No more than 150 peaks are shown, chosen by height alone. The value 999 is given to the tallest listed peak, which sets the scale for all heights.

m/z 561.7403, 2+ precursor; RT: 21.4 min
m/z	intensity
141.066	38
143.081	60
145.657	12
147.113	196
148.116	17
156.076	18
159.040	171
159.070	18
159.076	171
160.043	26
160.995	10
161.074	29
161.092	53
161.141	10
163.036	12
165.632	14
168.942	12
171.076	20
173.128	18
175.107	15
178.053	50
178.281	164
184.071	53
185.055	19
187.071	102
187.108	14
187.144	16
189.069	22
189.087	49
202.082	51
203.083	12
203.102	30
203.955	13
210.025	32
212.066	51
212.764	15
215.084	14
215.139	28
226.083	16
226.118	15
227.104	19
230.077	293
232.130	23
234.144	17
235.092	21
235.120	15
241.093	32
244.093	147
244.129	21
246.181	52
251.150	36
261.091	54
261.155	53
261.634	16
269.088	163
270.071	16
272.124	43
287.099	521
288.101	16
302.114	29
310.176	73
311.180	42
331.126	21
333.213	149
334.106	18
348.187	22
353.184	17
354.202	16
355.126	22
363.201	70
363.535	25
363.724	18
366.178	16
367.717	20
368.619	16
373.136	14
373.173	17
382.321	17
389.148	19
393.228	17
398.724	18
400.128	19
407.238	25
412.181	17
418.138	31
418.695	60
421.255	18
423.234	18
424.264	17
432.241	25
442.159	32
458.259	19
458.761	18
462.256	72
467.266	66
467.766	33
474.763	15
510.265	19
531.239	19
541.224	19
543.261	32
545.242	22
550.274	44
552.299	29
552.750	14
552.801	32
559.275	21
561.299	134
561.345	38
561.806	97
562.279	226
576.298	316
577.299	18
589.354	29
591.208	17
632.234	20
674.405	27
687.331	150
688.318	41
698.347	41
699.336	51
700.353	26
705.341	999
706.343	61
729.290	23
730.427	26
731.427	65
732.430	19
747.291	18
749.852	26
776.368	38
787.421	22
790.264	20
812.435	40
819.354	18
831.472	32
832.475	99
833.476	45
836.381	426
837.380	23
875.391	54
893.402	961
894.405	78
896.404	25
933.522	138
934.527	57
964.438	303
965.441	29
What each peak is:
147.11 y1
148.12 y1 isotope
159.04 b1
160.04 b1 isotope
161.07 int GM-CO
187.11 int SV
189.07 int GM
202.08 a2
203.08 a2 isotope
212.07 b2-H2O
226.08 int EN-H2O
230.08 b2
244.09 int EN
246.18 y2
261.09 int ME
269.09 b3-H2O
287.10 b3
288.10 b3 isotope
331.13 int NES
333.21 y3
355.13 int ENE-H2O
373.14 int ENE
389.15 int AGME
400.13 b4-H2O
418.14 b4
418.70 y7++
462.26 y4
559.28 y5-NH3
576.30 y5
577.30 y5 isotope
687.33 y6-H2O
688.32 y6-NH3
705.34 y6
706.34 y6 isotope
790.26 b7
819.35 y7-NH3
836.38 y7
837.38 y7 isotope
875.39 y8-H2O
893.40 y8
894.41 y8 isotope
964.44 y9
965.44 y9 isotope
Peptide call: (+43.01)-DAGMENESVK
Match confidence: 85%
Other candidates: none
Formula: C43H71N13O20S | Precursor mass error: +0.1 ppm | Explained intensity: 61% | Backbone bonds with an ion: 9 of 9 | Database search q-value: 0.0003 | Precursor neutral mass: 1121.466 Da | Order taken from the database: none

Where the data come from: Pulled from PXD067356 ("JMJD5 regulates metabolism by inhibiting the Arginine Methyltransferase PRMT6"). Species listed for the study: Homo sapiens and Mus musculus. Sample conditions: genotype: JMJD5 catalytically dead mutant. enzyme=trypsin. Instrument and fragmentation method: Orbitrap Fusion Lumos, HCD.